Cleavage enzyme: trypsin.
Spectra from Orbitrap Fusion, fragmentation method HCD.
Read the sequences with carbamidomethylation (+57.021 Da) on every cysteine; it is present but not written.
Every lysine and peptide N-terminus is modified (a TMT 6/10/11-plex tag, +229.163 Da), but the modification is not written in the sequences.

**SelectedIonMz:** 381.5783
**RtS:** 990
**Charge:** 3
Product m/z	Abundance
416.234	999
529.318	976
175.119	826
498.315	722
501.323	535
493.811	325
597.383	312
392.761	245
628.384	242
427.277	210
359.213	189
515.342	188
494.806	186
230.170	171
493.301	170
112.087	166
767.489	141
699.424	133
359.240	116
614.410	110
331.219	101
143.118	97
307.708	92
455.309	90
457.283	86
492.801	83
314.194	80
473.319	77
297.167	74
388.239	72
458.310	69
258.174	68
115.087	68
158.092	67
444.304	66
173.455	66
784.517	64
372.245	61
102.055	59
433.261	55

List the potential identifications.
* EGIVALRR [near certain, 99%]

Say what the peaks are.
  175.119 y1
  331.219 y2
  444.304 y3
  515.342 y4
  258.174 y4²⁺
  614.410 y5
  307.708 y5²⁺
  784.517 y7
  392.761 y7²⁺
  359.213 b1
  416.234 b2
  529.318 b3
  628.384 b4
  699.424 b5
  158.092 y1-NH3
  314.194 y2-NH3
  427.277 y3-NH3
  498.315 y4-NH3
  597.383 y5-NH3
  767.489 y7-NH3
  388.239 a2
  501.323 a3
  102.055 Imm-E
  112.087 Imm-R-NH3
  230.170 tag ion

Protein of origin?
T-complex protein 1 subunit zeta (CCT6A, P40227), residues 308 to 315.

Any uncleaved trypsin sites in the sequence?
Missed cleavages: 1; C-terminal to R7.

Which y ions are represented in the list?
y1, y2, y3, y4, y5 and y7.

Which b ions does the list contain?
b1, b2, b3, b4 and b5.